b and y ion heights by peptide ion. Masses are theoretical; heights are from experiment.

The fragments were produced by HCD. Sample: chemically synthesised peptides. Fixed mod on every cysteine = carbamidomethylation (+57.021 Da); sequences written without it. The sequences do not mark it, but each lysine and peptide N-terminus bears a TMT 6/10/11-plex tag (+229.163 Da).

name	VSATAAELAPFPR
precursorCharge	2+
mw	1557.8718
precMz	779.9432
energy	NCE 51
1. 972.5563 ... 5 b8
2. 859.4723 ... 39 b7
3. 730.4297 ... 59 b6
4. 700.4141 ... 10 y6
5. 659.3926 ... 88 b5
6. 588.3555 ... 78 b4
7. 587.3300 ... 10 y5
8. 516.2929 ... 24 y4
9. 487.3078 ... 54 b3
10. 419.2401 ... 5 y3
11. 416.2707 ... 76 b2
12. 329.2386 ... 100 b1
13. 272.1717 ... 61 y2
14. 175.1190 ... 76 y1
//

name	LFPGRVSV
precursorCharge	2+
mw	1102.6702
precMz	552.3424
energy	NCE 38
1. 761.4304 ... 40 y7
2. 644.3969 ... 14 b4
3. 614.3621 ... 46 y6
4. 587.3754 ... 1 b3
5. 517.3093 ... 4 y5
6. 493.8029 ... 26 b7(2+)
7. 490.3227 ... 100 b2
8. 460.2878 ... 2 y4
9. 450.2869 ... 9 b6(2+)
10. 400.7527 ... 68 b5(2+)
11. 343.2543 ... 67 b1
12. 307.6847 ... 1 y6(2+)
13. 304.1867 ... 2 y3
14. 205.1183 ... 39 y2
15. 118.0863 ... 7 y1
//

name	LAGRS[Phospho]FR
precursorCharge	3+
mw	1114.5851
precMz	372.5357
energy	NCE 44
1. 471.3128 ... 14 b3
2. 414.2914 ... 25 b2
3. 343.2543 ... 78 b1
4. 322.1874 ... 29 y2
5. 314.2106 ... 19 b4(2+)
6. 175.1190 ... 100 y1
//

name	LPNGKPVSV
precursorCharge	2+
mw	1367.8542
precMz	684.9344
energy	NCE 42
1. 1026.6145 ... 31 y8
2. 929.5618 ... 5 y7
3. 815.5188 ... 11 y6
4. 758.4974 ... 4 y5
5. 626.3949 ... 56 b8(2+)
6. 611.3714 ... 6 b4
7. 582.8789 ... 7 b7(2+)
8. 554.3500 ... 4 b3
9. 533.3447 ... 3 b6(2+)
10. 513.8109 ... 3 y8(2+)
11. 484.8183 ... 19 b5(2+)
12. 440.3070 ... 3 b2
13. 401.2395 ... 9 y4
14. 343.2543 ... 100 b1
15. 205.1183 ... 4 y2
//